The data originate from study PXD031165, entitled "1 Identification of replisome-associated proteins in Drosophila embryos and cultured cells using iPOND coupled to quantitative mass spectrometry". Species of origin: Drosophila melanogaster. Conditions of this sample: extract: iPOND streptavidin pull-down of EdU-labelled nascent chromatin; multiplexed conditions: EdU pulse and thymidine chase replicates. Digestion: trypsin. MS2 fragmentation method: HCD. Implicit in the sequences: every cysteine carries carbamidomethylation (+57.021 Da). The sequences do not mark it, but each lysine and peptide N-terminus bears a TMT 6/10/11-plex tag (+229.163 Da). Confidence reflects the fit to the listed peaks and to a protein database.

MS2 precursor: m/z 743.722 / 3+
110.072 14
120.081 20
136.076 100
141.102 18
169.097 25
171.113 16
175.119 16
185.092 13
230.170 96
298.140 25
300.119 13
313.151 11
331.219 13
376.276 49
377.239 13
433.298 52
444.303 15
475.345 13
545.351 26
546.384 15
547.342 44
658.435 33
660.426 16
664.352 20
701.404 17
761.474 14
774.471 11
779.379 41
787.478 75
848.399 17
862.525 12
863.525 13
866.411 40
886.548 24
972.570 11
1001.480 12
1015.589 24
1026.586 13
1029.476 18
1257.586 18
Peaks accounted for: 376.28 [y1]; 433.30 [y2]; 547.34 [y3]; 660.43 [y4]; 774.47 [y5]; 972.57 [y7]; 377.24 [b1]; 664.35 [b4]; 779.38 [b5]; 866.41 [b6]; 1029.48 [b7]; 1257.59 [b9]; 848.40 [b6-H2O]; 1001.48 [a7]; 313.15 [int(PTN)]; 120.08 [Imm-F]; 136.08 [Imm-Y]; 230.17 [cleaved tag]
Leading candidate: FATDDSYLDPTNLNGK [99%]
Modifications: only the fixed ones | Elemental formula: C93[13C]8H155N21[15N]2O33 | Matched intensity: 57% | Backbone bonds with an ion: 11 of 15 | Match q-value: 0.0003 | Protein's organism: Drosophila melanogaster | Measured neutral mass: 2228.144 Da | Residues the ladder does not order: A2-D4, L8-D9, P10-T11